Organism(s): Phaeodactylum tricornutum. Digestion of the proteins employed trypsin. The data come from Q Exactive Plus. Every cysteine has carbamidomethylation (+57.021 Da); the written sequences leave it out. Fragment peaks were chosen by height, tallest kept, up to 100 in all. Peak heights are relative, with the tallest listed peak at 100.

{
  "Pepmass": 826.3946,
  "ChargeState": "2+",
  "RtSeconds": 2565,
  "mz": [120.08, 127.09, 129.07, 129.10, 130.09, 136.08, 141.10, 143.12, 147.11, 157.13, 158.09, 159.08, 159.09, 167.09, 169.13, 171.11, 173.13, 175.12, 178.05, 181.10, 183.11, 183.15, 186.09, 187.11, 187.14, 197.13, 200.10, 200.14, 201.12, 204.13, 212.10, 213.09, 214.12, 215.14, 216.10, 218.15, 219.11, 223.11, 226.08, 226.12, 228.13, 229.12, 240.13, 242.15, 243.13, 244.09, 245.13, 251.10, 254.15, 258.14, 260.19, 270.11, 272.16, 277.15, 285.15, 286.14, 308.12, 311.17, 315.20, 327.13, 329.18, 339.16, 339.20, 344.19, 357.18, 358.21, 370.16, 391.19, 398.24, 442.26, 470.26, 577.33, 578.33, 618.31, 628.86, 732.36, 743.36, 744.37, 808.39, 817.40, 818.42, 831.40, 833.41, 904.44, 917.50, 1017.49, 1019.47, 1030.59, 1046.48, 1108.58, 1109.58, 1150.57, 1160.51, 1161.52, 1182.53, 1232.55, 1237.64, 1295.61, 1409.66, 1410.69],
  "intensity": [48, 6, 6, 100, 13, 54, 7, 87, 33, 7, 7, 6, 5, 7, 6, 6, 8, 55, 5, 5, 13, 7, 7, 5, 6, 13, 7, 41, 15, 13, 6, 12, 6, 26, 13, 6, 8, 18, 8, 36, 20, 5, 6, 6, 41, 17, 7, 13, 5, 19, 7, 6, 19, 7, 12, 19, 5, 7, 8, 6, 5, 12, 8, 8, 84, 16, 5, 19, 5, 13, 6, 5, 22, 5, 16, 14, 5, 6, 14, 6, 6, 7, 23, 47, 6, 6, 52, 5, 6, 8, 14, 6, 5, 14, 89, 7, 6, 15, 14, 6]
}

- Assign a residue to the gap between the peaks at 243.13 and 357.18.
  The step is 114.05; asparagine (N) has residue mass 114.04 and matches it.

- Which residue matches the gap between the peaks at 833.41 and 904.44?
  The separation is 71.03, consistent with alanine (A) at residue mass 71.04.

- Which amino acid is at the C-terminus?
  R, that is, arginine.

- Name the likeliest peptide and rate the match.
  {"IENIYDATNNISER": "90%"}

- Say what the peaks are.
  175.12 -> y1, 391.19 -> y3, 618.31 -> y5, 732.36 -> y6, 833.41 -> y7, 904.44 -> y8, 1019.47 -> y9, 1182.53 -> y10, 1295.61 -> y11, 1409.66 -> y12, 243.13 -> b2, 357.18 -> b3, 470.26 -> b4, 158.09 -> y1-17, 339.16 -> b3-18, 215.14 -> a2, 329.18 -> a3, 442.26 -> a4, 817.40 -> p-18^2+, 136.08 -> imm. Y